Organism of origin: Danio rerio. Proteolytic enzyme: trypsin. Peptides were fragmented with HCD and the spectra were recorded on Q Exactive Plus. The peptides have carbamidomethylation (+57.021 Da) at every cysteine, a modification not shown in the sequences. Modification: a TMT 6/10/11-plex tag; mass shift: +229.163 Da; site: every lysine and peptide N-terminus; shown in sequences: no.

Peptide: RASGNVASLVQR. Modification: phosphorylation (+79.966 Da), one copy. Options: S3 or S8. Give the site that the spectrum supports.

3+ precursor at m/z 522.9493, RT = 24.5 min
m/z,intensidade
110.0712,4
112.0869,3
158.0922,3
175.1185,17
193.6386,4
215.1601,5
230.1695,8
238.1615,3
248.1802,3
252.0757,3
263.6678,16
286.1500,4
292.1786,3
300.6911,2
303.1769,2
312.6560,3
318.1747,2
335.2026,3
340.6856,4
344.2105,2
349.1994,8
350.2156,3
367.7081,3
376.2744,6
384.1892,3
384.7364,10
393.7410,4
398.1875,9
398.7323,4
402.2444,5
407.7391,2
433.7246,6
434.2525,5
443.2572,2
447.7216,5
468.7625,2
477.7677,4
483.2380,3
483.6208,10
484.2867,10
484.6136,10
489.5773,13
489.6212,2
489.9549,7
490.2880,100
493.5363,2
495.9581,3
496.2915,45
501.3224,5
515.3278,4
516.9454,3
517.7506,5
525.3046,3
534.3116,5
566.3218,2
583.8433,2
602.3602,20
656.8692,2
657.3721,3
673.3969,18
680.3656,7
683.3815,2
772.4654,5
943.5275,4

So it is S3: RAS[Phospho]GNVASLVQR. S3 accounts for b5 2+ at 398.1875, y5 at 602.3602 and y6 at 673.3969, which S8 cannot do.

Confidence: very high, 99%
Marked peaks: 175.12 -> y1, 303.18 -> y2, 402.24 -> y3, 515.33 -> y4, 602.36 -> y5, 673.40 -> y6, 772.47 -> y7, 943.53 -> y9, 193.64 -> b1 2+, 312.66 -> b3 2+, 398.19 -> b5 2+, 447.72 -> b6 2+, 483.24 -> b7 2+, 158.09 -> y1-NH3, 286.15 -> y2-NH3, 263.67 -> b3-H3PO4 2+, 292.18 -> b4-H3PO4 2+, 349.20 -> b5-H3PO4 2+, 398.73 -> b6-H3PO4 2+, 434.25 -> b7-H3PO4 2+, 477.77 -> b8-H3PO4 2+, 517.75 -> b8-H2O 2+, 534.31 -> b9-H3PO4 2+, 583.84 -> b10-H3PO4 2+, 490.29 -> p-H3PO4 3+, 516.95 -> p-H2O 3+, 112.09 -> R-NH3 immonium, 230.17 -> intact tag